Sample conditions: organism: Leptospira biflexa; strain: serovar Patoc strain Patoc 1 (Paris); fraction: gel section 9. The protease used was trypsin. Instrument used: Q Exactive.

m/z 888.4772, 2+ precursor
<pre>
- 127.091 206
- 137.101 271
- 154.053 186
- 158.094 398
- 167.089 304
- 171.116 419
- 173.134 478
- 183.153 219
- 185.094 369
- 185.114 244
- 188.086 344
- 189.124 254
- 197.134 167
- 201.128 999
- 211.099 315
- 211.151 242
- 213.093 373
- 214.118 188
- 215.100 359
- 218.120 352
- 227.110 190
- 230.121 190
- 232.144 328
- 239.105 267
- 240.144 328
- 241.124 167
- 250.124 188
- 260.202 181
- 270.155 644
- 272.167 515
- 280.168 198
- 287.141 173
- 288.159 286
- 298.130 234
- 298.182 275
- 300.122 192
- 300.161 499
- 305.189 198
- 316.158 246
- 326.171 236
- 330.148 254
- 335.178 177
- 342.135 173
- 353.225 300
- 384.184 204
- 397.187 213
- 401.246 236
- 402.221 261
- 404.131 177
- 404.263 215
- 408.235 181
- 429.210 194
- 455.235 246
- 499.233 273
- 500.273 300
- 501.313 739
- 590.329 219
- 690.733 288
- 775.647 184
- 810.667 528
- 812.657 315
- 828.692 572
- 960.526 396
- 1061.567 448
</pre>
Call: SISLWQTAEGISIQSR (0.90)
Modifications: none
Chemical formula: C77H126N22O26
Precursor error: +10.4 ppm
Residues whose order the peaks leave open: S1-I2, W5-Q6, A8-I11, S12-R16
Peak assignments:
201.128 → b2+
270.155 → b3-H2O+
300.161 → internal EGI
173.134 → a2+
1061.567 → y10+
158.094 → y1-NH3+
960.526 → y9+
288.159 → b3+
401.246 → b4+
590.329 → y5+